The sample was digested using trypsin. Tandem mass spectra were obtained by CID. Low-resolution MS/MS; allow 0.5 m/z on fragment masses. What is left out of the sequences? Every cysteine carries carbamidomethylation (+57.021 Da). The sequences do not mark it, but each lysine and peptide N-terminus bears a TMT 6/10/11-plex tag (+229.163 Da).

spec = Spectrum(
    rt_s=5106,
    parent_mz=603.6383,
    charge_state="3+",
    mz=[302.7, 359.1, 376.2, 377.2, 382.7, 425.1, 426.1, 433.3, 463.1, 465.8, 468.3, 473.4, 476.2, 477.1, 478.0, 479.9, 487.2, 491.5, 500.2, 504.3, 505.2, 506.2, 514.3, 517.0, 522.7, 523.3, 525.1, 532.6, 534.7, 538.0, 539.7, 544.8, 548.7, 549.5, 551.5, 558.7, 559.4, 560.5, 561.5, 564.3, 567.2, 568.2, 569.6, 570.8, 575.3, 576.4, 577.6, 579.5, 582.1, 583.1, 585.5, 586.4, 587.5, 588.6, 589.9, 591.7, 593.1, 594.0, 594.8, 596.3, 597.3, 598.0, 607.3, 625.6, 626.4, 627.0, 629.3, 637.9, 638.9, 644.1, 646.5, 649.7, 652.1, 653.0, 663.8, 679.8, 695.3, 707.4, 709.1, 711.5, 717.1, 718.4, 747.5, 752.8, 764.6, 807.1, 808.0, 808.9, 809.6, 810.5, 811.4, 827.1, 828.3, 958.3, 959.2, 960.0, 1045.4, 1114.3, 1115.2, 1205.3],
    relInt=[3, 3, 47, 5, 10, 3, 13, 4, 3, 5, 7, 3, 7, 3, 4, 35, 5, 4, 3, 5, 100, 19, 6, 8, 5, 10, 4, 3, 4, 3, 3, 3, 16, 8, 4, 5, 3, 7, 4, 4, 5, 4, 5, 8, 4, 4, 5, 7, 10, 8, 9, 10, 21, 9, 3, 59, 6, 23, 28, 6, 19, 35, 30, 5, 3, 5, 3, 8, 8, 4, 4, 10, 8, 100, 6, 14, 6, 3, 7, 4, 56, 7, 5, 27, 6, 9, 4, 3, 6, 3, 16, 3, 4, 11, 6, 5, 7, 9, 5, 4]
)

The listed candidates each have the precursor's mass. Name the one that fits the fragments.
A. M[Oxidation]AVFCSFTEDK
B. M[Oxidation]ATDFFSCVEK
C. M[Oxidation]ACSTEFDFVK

Choose B, M[Oxidation]ATDFFSCVEK. Count of matched b and y ions: 7 for A, 13 for B and 5 for C.

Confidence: confident
Assigned peaks:
| m/z | ion |
|---|---|
| 376.2 | y1 |
| 382.7 | y4^2+ |
| 426.1 | y5^2+ |
| 479.9 | b6^2+ |
| 505.2 | y2 |
| 506.2 | y2 M+1 |
| 523.3 | b7^2+ |
| 586.4 | y3-18 |
| 587.5 | y3-17 |
| 588.6 | y3-17 M+1 |
| 598.0 | parent-18^3+ |
| 653.0 | b9^2+ |
| 717.1 | y10^2+ or b10^2+ |
| 811.4 | b5 |
| 958.3 | b6 |
| 959.2 | b6 M+1 |
| 1045.4 | b7 |
| 1205.3 | b8 |